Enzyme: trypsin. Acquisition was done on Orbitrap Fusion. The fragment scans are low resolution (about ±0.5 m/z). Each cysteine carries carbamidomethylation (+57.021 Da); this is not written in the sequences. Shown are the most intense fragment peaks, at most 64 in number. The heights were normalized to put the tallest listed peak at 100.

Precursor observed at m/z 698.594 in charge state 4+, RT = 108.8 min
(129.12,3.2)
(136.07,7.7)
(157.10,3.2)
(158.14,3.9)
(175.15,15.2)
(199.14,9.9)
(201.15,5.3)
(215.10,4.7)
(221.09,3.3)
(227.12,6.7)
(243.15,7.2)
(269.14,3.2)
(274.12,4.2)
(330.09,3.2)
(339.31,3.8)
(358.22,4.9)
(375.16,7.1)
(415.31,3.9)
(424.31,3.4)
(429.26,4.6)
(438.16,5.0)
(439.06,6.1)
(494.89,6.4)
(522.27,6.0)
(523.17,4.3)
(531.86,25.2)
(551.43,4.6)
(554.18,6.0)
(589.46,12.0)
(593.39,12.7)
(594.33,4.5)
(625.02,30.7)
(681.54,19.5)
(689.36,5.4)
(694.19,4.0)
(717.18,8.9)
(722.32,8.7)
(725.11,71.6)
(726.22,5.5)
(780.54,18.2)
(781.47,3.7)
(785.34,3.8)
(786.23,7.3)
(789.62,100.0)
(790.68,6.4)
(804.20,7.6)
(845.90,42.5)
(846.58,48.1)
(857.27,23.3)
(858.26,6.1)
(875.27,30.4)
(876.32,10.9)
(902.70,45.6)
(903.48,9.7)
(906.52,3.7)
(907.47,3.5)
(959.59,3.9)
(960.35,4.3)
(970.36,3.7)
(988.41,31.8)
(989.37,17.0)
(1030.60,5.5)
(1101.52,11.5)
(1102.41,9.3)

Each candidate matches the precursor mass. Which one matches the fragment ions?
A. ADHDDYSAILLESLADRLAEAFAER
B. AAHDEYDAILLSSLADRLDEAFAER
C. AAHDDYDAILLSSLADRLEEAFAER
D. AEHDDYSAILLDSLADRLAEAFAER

ADHDDYSAILLESLADRLAEAFAER, candidate A.

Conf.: 99%
Annotation:
m/z 136.07: immonium Y
m/z 157.10: y1-H2O
m/z 158.14: y1-NH3
m/z 175.15: y1
m/z 358.22: y3-NH3
m/z 375.16: y3
m/z 438.16: b8++
m/z 439.06: b4
m/z 494.89: b9++
m/z 522.27: y4
m/z 531.86: y9++
m/z 551.43: b10++
m/z 554.18: b5
m/z 589.46: y10++
m/z 593.39: y5
m/z 594.33: y5 13C
m/z 625.02: y11++
m/z 681.54: y12++
m/z 717.18: b6
m/z 722.32: y6
m/z 725.11: y13++
m/z 780.54: y14-H2O++
m/z 786.23: b7-H2O
m/z 789.62: y14++
m/z 804.20: b7
m/z 845.90: y15++
m/z 857.27: b8-H2O
m/z 858.26: b8-H2O 13C
m/z 875.27: b8
m/z 876.32: b8 13C
m/z 902.70: y16++
m/z 906.52: y8
m/z 970.36: b9-H2O
m/z 988.41: b9
m/z 989.37: b9 13C
m/z 1101.52: b10
m/z 1102.41: b10 13C